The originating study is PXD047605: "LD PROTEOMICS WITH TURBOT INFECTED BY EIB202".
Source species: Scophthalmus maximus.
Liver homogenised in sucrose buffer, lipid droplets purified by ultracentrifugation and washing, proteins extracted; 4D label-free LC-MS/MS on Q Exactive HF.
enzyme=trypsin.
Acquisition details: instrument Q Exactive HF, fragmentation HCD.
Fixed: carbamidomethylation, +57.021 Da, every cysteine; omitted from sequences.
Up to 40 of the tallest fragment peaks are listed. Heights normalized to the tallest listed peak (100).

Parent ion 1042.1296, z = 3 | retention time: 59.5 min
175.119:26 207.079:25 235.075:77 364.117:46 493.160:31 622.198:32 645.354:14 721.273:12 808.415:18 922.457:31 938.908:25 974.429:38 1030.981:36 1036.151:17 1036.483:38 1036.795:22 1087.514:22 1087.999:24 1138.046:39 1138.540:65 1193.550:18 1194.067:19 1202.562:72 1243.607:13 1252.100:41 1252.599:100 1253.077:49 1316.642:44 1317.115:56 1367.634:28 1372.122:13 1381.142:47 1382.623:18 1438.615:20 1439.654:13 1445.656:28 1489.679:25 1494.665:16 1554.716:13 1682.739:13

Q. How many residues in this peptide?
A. The peptide is 27 residues long.

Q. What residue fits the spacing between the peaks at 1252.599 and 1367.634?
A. For a gap of 115.035, the match is asparagine (N) with deamidation, with residue mass 115.027.

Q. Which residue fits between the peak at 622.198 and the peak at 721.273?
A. The observed gap, 99.075, agrees with the residue mass of valine (V), 99.068.

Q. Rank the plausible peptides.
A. M(ox)SEEEVETLLAGHEDAN(deam)GCINYEELVR
Confidence: 98%

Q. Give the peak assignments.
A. 175.12 = y1; 645.35 = y5; 808.42 = y6; 922.46 = y7; 1252.60 = y10; 1367.63 = y11; 1682.74 = y14; 938.91 = y16++; 974.43 = y17++; 1030.98 = y18++; 1087.51 = y19++; 1138.05 = y20++; 1202.56 = y21++; 1252.10 = y22++; 1381.14 = y24++; 1445.66 = y25++; 235.08 = b2; 364.12 = b3; 493.16 = b4; 622.20 = b5; 721.27 = b6; 1193.55 = y21-H2O++; 1194.07 = y21-NH3++; 1372.12 = y24-H2O++; 207.08 = a2; 1138.54 = y20++ iso1

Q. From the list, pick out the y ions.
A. y1, y5, y6, y7, y10, y11, y14, y16, y17, y18, y19, y20, y21, y22, y24 and y25.